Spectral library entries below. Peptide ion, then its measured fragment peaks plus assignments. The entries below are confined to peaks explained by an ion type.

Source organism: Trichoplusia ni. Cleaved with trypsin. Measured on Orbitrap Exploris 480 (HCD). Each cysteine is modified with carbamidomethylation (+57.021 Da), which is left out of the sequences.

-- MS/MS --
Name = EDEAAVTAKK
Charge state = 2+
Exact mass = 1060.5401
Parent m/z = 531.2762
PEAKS
129.103  77 <y1-H2O>
130.087  11 <y1-NH3>
143.119  4 <int. AV-CO>
147.114  25 <y1>
155.083  7 <int. TA-H2O>
171.114  3 <int. AV>
173.093  7 <int. TA>
200.141  25 <int. AK>
201.088  23 <int. EA>
217.083  31 <a2>
227.068  70 <b2-H2O>
245.078  50 <b2>
254.151  8 <int. AVT-H2O>
257.199  6 <y2-H2O>
272.126  4 <int. EAA>
272.162  8 <int. AVT>
275.209  33 <y2>
301.189  12 <int. TAK>
309.206  3 <y6^2+>
316.116  10 <int. DEA>
343.199  9 <int. AAVT>
344.724  9 <y7^2+>
346.247  25 <y3>
356.111  72 <b3-H2O>
374.122  18 <b3>
387.152  6 <int. DEAA>
400.238  18 <y8-H2O^2+>
409.246  6 <y8^2+>
427.148  63 <b4-H2O>
429.283  5 <y4-H2O>
445.160  5 <b4>
447.295  86 <y4>
466.758  7 <y9^2+>
498.186  23 <b5-H2O>
516.198  8 <b5>
522.275  38 <parent-H2O^2+>
528.353  6 <y5-H2O>
546.365  71 <y5>
597.255  3 <b6-H2O>
599.394  3 <y6-H2O>
617.402  100 <y6>
688.440  82 <y7>
799.473  10 <y8-H2O>
817.483  43 <y8>
932.509  14 <y9>
Confidence in the match: very high

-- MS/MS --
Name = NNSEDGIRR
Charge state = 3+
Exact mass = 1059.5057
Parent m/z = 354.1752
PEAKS
175.120  22 <y1>
189.089  5 <int. SE-CO>
212.068  11 <b2-NH3>
217.084  3 <int. SE>
229.095  3 <b2>
242.655  4 <y4-NH3^2+>
251.168  100 <y4^2+>
299.676  3 <y5-H2O^2+>
308.682  54 <y5^2+>
314.196  8 <y2-NH3>
364.198  53 <y6-H2O^2+>
373.203  26 <y6^2+>
407.716  5 <y7-H2O^2+>
416.720  43 <y7^2+>
427.279  3 <y3-NH3>
464.737  3 <y8-H2O^2+>
465.228  19 <y8-NH3^2+>
473.741  20 <y8^2+>
484.303  7 <y4-NH3>
599.330  12 <y5-NH3>
Confidence in the match: very high